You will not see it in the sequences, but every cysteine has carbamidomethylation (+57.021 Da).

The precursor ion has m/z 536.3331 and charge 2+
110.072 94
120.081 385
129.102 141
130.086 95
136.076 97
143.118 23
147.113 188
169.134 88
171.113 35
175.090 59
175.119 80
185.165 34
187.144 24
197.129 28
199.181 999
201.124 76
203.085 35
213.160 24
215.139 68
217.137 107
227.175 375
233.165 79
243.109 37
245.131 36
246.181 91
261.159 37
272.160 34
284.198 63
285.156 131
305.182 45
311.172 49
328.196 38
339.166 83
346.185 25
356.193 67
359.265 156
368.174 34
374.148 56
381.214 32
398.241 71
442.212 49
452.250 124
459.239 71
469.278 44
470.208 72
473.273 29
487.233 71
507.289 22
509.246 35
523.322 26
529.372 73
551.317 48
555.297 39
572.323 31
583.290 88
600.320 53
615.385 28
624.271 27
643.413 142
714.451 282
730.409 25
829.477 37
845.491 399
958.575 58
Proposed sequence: LLMANGLLVK
Chance of being right: 0.99
Modified residues: none
Calculated mass: 1070.6522 Da
Error: -0.5 ppm
Share of listed intensity explained: 65%
Assignments: 147.113 = y1 | 246.181 = y2 | 359.265 = y3 | 529.372 = y5 | 643.413 = y6 | 714.451 = y7 | 845.491 = y8 | 958.575 = y9 | 227.175 = b2 | 600.320 = b6 | 129.102 = y1-H2O | 130.086 = y1-NH3 | 583.290 = b6-NH3 | 199.181 = a2 | 572.323 = a6 | 143.118 = internal GL-CO | 171.113 = internal GL | 175.090 = internal MA-CO | 185.165 = internal LV-CO | 203.085 = internal MA | 213.160 = internal LV | 217.137 = internal LM-CO | 243.109 = internal ANG | 245.131 = internal LM | 284.198 = internal GLL | 285.156 = internal NGL | 356.193 = internal ANGL | 374.148 = internal MANG | 398.241 = internal NGLL

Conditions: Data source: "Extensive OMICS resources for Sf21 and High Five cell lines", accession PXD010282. Species listed for the study: Spodoptera frugiperda and Trichoplusia ni. Sample details: strain: Sf21; material: cells; extract: tryptic peptides, high pH reversed-phase prefractionated; method: MaxQuant Andromeda peak list, HCD FTMS. enzyme=trypsin. Fragments with a clear isotope pattern were recalculated as singly charged ions.